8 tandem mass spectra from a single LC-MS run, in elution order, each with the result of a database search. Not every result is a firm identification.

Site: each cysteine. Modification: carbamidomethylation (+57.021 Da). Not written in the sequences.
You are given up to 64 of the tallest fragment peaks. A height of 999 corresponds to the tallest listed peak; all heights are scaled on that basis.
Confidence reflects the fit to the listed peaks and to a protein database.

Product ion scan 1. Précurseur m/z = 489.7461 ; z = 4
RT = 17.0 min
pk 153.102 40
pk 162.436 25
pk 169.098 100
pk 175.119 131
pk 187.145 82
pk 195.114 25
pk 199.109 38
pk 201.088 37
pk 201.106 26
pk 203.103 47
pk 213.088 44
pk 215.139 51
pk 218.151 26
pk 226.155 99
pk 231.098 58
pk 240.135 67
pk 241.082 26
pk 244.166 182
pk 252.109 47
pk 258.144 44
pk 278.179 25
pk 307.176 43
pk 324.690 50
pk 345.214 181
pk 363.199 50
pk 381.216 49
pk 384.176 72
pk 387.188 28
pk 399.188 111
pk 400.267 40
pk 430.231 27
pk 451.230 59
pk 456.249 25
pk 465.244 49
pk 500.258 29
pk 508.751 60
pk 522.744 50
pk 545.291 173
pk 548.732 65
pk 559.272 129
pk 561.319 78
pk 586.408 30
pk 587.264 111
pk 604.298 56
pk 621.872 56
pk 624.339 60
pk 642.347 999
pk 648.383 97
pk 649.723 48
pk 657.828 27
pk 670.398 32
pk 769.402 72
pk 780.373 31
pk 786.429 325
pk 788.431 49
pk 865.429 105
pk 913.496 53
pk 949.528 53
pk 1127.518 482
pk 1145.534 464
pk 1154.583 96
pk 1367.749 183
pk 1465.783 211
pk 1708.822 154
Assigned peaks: 244.166 (y2 +PK); 345.214 (y3 +T); 545.291 (y5 +AE); 642.347 (y6 +P); 456.249 (y9^2 +TPA); 258.144 (b2 +KE); 387.188 (b3 +E); 587.264 (b5 +EA); 522.744 (b9^2); 1145.534 (b10 +T); 226.155 (y2-H2O); 624.339 (y6-H2O); 240.135 (b2-H2O); 1127.518 (b10-H2O); 559.272 (a5); 169.098 (internal PA); 199.109 (internal TP); 201.088 (internal EA); 203.103 (internal ET-CO); 213.088 (internal ET-H2O); 231.098 (internal ET); 399.188 (internal ETPA)
Best hit: KEEEAKAEETPAPAETPK via the M+1 peak (confidence 99%)

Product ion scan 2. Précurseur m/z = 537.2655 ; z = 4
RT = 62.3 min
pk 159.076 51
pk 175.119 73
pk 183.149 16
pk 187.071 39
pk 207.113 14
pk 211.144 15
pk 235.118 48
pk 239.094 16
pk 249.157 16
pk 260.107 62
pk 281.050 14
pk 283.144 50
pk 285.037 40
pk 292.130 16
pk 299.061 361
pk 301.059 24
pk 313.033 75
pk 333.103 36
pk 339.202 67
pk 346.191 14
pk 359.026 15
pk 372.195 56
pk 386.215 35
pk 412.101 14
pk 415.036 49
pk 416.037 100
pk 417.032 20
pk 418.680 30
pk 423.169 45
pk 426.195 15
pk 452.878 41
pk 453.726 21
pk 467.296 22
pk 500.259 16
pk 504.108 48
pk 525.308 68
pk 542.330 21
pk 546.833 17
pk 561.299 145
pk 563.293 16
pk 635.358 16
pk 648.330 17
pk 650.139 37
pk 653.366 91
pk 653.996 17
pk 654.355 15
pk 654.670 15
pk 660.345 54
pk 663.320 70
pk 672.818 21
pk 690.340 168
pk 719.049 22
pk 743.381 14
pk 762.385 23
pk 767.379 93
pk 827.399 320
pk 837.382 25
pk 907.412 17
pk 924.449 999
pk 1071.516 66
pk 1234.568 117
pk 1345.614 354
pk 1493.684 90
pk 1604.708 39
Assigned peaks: nothing assigned
Best hit: unidentified

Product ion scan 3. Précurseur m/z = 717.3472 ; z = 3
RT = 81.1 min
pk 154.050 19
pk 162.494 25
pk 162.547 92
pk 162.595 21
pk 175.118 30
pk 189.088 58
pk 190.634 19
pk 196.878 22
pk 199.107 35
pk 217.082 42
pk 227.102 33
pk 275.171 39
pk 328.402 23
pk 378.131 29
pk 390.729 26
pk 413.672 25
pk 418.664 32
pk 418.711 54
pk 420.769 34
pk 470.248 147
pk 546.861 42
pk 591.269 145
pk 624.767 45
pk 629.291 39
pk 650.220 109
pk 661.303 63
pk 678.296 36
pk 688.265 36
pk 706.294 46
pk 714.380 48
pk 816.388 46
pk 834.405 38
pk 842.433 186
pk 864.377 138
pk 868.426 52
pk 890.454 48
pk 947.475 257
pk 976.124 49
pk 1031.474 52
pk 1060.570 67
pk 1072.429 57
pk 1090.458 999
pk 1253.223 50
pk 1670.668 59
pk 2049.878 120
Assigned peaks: 175.118 (y1 +R); 591.269 (y5); 706.294 (y6 +N[Deamidated]); 864.377 (y8 +GT); 1090.458 (y10 +PE); 834.405 (b8); 947.475 (b9 +L); 1060.570 (b10 +I); 1072.429 (y10-H2O); 1031.474 (y19-NH3^2); 816.388 (b8-H2O); 189.088 (internal TN[Deamidated]-CO); 199.107 (internal PE-CO); 217.082 (internal TN[Deamidated]); 227.102 (internal PE)
Best hit: AVGKDDFTLIPEGTN[Deamidated]GTEER (confidence 90%)

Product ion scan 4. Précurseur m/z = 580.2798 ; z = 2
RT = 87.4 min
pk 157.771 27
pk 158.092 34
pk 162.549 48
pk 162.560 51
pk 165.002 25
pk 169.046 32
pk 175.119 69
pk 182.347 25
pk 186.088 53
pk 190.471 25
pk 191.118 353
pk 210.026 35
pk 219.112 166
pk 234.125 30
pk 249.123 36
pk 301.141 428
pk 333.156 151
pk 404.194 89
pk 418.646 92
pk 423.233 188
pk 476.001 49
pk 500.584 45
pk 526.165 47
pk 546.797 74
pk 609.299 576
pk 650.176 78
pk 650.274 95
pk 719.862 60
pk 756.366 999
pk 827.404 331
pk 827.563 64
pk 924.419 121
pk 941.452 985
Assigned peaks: 175.119 (y1 +R); 423.233 (y3 +TF); 609.299 (y5 +GE); 756.366 (y6 +F); 827.404 (y7 +A); 941.452 (y8 +N); 219.112 (b2 +AF); 333.156 (b3 +N); 404.194 (b4 +A); 158.092 (y1-NH3); 924.419 (y8-NH3); 191.118 (a2); 186.088 (internal NA); 249.123 (internal TF)
Best hit: AFNAFGETFR (confidence 99%)

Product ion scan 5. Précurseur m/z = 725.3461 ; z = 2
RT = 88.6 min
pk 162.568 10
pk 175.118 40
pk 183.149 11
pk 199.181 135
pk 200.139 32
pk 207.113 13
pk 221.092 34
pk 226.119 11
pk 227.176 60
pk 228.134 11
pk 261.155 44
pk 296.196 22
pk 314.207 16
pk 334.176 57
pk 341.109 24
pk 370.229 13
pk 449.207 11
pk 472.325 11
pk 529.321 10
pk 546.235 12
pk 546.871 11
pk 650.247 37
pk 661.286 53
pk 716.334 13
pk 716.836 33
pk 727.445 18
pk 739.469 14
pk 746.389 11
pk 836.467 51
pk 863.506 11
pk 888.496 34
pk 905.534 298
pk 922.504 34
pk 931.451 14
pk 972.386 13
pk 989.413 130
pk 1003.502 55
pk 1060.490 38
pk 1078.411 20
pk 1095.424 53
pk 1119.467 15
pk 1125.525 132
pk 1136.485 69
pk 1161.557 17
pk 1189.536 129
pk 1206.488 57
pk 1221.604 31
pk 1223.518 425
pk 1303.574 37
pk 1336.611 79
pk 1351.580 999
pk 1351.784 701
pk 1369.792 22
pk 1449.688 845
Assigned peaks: 261.155 (y2 +NK); 989.413 (y8); 1136.485 (y9 +F); 1223.518 (y10 +S); 1336.611 (y11 +L); 227.176 (b2 +LL); 314.207 (b3 +S); 931.451 (b8); 1060.490 (b9 +E); 1189.536 (b10 +E); 1303.574 (b11 +N); 972.386 (y8-NH3); 1119.467 (y9-NH3); 1206.488 (y10-NH3); 296.196 (b3-H2O); 199.181 (a2); 716.334 (precursor-H2O^2); 716.836 (precursor-NH3^2); 1449.688 (precursor)
Best hit: LLSFGYVEEENK and a sodium ion in place of a proton (+21.982 Da), position not fixed by the fragments (confidence 90%)

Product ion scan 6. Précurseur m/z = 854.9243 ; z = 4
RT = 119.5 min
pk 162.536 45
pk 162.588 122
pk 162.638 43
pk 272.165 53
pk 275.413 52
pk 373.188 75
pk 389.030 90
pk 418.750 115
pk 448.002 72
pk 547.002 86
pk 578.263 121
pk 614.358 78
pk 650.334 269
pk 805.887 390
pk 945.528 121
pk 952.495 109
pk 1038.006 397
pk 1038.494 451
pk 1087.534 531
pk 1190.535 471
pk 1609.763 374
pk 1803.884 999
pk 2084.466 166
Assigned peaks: 578.263 (y5); 1190.535 (y11); 1803.884 (y16); 1038.006 (y19^2 +GDV); 1087.534 (y20^2 +V); 373.188 (internal PFQ)
Best hit: DKGPN[Deamidated]GIVTCTVVGDVPFQLKPASEVEGEMNK (confidence 55%)

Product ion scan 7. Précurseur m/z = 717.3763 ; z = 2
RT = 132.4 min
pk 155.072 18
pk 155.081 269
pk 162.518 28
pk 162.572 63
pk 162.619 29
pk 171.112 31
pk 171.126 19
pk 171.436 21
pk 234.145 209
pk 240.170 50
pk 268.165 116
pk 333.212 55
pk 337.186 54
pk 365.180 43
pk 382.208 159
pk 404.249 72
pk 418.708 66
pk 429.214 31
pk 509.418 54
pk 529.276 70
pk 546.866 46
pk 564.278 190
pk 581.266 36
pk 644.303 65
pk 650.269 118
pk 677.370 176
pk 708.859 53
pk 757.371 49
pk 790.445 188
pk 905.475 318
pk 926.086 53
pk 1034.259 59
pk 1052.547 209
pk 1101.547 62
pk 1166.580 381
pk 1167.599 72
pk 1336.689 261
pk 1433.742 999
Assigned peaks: 234.145 (y2 +SK); 333.212 (y3 +V); 404.249 (y4 +A); 564.278 (y5 +C); 677.370 (y6 +L); 790.445 (y7 +L); 905.475 (y8 +D); 1052.547 (y9 +F); 1166.580 (y10 +N); 1336.689 (y12 +GI); 155.081 (b2 +PG); 268.165 (b3 +I); 382.208 (b4 +N); 529.276 (b5 +F); 644.303 (b6 +D); 1101.547 (b10); 365.180 (b4-NH3); 240.170 (a3); 708.859 (precursor-NH3^2); 1433.742 (precursor); 171.112 (internal GI)
Best hit: PGINFDLLCAVSK (confidence 99%)

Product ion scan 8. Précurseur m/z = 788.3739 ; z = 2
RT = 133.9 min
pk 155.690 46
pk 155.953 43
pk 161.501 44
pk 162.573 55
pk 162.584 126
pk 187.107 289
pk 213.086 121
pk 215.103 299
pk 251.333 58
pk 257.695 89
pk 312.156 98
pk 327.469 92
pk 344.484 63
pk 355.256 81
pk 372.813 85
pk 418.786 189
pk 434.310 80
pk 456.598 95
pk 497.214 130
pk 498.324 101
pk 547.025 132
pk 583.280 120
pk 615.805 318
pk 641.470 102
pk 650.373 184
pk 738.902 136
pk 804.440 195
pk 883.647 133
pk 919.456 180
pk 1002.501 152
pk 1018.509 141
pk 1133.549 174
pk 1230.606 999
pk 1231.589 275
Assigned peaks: 919.456 (y8); 1133.549 (y10 +DV); 1230.606 (y11 +P); 615.805 (y11^2); 215.103 (b2 +DV); 187.107 (a2); 213.086 (internal PD); 312.156 (internal PDV)
Best hit: DVMPDVN[Deamidated]GVLEQMK (confidence 90%)

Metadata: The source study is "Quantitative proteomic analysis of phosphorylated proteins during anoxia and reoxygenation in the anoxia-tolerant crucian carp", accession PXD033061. Sample from Carassius carassius. The study asks how protein phosphorylation in the brain and liver of the anoxia-tolerant crucian carp changes during anoxia and reoxygenation. Fish were kept 5 days in normoxia, 5 days in anoxia, or 5 days in anoxia followed by 1 day of reoxygenation, and phosphopeptides were quantified label-free. This deposit holds only brain runs. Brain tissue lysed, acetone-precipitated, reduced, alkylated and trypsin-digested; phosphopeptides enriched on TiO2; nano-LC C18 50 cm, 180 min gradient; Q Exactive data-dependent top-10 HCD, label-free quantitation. Sample conditions: material: brain; extract: phosphopeptides (TiO2 enrichment). Proteins were proteolysed with trypsin. Run on Q Exactive.